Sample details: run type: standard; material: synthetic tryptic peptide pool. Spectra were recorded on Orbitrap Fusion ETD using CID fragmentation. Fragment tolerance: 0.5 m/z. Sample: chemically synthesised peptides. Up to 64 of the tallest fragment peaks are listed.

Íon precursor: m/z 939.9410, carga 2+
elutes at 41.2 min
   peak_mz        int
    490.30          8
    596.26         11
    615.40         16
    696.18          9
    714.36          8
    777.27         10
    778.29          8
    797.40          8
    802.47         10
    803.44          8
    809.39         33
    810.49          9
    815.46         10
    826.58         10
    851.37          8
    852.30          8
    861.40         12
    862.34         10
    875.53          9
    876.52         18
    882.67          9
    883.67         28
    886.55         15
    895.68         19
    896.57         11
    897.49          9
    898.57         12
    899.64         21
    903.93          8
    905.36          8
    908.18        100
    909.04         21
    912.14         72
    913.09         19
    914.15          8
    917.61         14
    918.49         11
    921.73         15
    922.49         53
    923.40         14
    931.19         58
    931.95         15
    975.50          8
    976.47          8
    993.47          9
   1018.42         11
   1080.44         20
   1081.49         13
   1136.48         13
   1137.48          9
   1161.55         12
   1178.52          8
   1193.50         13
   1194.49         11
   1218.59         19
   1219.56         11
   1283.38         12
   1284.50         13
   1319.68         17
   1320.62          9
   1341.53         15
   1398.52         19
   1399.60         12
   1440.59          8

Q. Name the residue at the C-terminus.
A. Alanine, i.e. A.

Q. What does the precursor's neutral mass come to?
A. The m/z less the proton mass (1.00728), all multiplied by 2, is 1877.867 Da.

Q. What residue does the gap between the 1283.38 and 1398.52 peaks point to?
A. The step is 115.14; aspartate (D) has residue mass 115.03 and matches it.

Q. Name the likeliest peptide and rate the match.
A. LPNGVDFC[+57.0215]DM[+15.9949]VGNVVRA 90%

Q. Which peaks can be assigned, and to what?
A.
- 931.19: prec-H2O++
- 883.67: y16++
- 1398.52: y12
- 615.40: y6
- 1136.48: y10
- 1283.38: y11
- 1399.60: y12 isotope
- 861.40: y8
- 1018.42: b9
- 596.26: b6
- 1137.48: y10 isotope
- 714.36: y7
- 976.47: y9